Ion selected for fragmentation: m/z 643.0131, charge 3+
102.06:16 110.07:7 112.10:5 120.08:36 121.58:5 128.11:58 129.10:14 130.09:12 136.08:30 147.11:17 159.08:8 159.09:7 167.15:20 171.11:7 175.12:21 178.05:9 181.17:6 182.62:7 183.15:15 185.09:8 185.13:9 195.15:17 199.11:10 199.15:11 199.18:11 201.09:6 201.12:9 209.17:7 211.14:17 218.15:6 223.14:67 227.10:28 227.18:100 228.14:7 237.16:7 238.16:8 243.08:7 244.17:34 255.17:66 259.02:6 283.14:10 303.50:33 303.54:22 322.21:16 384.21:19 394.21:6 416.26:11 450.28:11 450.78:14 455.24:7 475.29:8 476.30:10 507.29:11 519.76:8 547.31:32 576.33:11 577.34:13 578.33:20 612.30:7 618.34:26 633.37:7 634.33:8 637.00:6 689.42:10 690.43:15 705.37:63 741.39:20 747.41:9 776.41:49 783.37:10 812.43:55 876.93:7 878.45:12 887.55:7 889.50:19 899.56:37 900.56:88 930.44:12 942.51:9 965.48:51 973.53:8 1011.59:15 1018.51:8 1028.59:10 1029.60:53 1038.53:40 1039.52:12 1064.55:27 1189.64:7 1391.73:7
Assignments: none made
Putative peptide: unknown
Precursor neutral mass: 1926.017 Da

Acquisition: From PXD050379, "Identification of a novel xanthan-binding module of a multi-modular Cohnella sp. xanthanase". Sample source (organism): Cohnella sp. Proteolysis: trypsin. Instrument used: Q Exactive HF. Fragmentation used: HCD.